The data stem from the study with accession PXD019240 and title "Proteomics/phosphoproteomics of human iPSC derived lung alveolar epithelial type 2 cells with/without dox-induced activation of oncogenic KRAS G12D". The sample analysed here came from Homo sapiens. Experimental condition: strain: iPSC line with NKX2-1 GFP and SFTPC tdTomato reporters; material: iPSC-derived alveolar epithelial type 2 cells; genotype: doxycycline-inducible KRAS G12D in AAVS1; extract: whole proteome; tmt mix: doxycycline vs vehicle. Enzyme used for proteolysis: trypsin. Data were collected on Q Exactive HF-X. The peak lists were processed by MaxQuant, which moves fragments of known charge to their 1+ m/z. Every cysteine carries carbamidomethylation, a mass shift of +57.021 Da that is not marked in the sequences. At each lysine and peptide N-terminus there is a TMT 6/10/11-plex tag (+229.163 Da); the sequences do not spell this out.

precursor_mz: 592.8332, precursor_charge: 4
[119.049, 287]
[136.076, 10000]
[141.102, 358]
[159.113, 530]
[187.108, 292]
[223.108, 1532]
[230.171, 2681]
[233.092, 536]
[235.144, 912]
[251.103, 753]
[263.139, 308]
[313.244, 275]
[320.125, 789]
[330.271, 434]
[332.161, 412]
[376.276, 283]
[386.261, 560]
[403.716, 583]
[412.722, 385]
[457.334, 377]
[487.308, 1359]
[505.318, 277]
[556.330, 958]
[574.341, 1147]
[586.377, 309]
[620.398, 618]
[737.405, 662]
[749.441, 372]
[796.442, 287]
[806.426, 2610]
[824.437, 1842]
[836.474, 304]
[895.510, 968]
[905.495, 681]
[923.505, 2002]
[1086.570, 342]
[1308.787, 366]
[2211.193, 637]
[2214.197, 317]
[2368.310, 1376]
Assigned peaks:
376.276 y1
505.318 y2
487.308 y2-18
796.442 y10-18^2
737.405 b9-17^2
923.505 b12-18^2
2368.310 precursor
230.171 cleaved tag
First choice: FRPEETKSGPFEEK (confidence 60%); alternatively other (confidence 40%)
Measured neutral mass: 2367.304 Da